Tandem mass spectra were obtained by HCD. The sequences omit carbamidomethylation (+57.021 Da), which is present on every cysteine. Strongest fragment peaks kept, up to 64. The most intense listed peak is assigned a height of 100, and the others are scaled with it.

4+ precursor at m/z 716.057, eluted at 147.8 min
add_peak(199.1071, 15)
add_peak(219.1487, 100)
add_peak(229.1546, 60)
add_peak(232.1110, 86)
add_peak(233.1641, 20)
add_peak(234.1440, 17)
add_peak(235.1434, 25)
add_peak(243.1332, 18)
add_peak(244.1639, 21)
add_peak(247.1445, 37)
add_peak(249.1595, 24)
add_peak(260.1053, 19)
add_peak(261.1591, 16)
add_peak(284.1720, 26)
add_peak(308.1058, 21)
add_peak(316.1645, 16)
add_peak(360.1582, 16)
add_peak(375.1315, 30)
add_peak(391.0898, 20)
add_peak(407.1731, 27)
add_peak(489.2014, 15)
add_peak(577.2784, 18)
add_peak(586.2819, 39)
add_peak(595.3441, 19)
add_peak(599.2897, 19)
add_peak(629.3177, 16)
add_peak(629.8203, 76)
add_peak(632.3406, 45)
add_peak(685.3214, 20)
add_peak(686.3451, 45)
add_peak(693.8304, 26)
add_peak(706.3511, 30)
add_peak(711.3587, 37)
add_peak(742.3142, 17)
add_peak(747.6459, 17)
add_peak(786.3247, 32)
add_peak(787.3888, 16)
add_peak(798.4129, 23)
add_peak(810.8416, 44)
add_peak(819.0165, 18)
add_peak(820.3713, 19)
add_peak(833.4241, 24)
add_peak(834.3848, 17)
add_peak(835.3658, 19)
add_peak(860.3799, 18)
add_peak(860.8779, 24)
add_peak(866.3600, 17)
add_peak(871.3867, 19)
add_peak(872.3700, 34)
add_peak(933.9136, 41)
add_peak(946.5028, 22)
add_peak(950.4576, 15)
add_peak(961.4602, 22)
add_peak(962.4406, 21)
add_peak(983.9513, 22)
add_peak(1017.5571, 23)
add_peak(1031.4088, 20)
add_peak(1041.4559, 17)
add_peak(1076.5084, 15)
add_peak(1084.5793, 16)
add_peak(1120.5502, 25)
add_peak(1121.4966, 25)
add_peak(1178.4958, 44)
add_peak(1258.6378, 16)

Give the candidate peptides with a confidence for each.
VFCVDCDVFVHDSLHCCPGCIHK
Chance of being right: 99%

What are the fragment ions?
219.1487 a2, 247.1445 b2, 284.1720 y2, 375.1315 internal CVD, 391.0898 internal DCD, 407.1731 b3, 711.3587 y6, 742.3142 y12++, 747.6459 y18+++, 810.8416 y13++, 819.0165 y20+++, 860.3799 y14++, 860.8779 y14++ 13C, 871.3867 y7, 872.3700 y21+++, 933.9136 y15++, 1031.4088 y8, 1178.4958 y19++

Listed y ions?
y2, y6, y7, y8, y12, y13, y14, y15, y18, y19, y20 and y21.

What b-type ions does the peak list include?
b2 and b3.